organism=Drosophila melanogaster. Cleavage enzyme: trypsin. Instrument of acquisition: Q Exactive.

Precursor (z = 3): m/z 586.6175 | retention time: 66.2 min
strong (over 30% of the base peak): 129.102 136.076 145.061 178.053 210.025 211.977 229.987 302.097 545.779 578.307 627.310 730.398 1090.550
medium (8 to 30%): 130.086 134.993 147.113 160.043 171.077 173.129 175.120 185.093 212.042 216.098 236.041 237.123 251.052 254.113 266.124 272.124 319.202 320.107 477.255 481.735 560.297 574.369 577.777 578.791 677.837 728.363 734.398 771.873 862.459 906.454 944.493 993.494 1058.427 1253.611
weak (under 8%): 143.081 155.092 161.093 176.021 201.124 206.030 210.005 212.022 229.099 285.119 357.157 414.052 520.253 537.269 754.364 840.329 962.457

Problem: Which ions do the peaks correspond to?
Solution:
  147.113 y1
  574.369 y5
  734.398 y6
  862.459 y7
  993.494 y8
  1090.550 y9
  545.779 y9^2
  1253.611 y10
  627.310 y10^2
  677.837 y11^2
  728.363 y12^2
  771.873 y13^2
  145.061 b2
  216.098 b3
  129.102 y1-H2O
  130.086 y1-NH3
  537.269 y9-NH3^2
  285.119 b4-H2O
  357.157 PMQ internal
  136.076 Y immonium

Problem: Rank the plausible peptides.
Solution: SGASTTYPMQC[Carbamidomethyl]SALRK
How sure: near certain, 99%
Not ruled out: nothing close